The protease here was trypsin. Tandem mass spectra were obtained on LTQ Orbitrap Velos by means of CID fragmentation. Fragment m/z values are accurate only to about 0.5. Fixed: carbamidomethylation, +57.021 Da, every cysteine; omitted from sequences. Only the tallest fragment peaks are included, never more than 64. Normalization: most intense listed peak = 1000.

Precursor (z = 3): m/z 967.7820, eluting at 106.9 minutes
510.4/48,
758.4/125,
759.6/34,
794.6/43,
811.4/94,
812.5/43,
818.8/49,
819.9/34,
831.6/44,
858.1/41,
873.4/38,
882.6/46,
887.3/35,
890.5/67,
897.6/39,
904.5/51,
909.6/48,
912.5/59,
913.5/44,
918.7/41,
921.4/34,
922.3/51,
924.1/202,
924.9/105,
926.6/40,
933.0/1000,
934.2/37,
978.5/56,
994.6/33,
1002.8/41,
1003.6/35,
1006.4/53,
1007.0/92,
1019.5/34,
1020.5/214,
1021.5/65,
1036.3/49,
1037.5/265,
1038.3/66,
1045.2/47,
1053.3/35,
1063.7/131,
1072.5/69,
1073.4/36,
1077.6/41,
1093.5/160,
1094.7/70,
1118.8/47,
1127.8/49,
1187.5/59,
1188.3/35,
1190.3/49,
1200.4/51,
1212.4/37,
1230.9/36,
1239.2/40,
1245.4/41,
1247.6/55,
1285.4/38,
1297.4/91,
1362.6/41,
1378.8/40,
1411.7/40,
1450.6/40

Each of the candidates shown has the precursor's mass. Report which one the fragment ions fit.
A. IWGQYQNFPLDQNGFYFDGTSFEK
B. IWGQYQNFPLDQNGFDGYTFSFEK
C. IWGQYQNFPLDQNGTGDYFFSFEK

Chosen: B (IWGQYQNFPLDQNGFDGYTFSFEK).

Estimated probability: 99%
Fragment annotation: y16²⁺ (933.0), b8 (1037.5), b8-NH3 (1020.5), y16-H2O²⁺ (924.1), y9 (1093.5), y18²⁺ or b18-H2O²⁺ (1063.7), y6 (758.4), y9+i (1094.7), b18²⁺ (1072.5), b7 (890.5), b8+i (1038.3), b8-NH3+i (1021.5), y8 (978.5), b10 (1247.6), y4 (510.4), b11 (1362.6), y12 (1411.7), b7-NH3 (873.4), b8-H2O (1019.5), y7 (921.4), y6+i (759.6)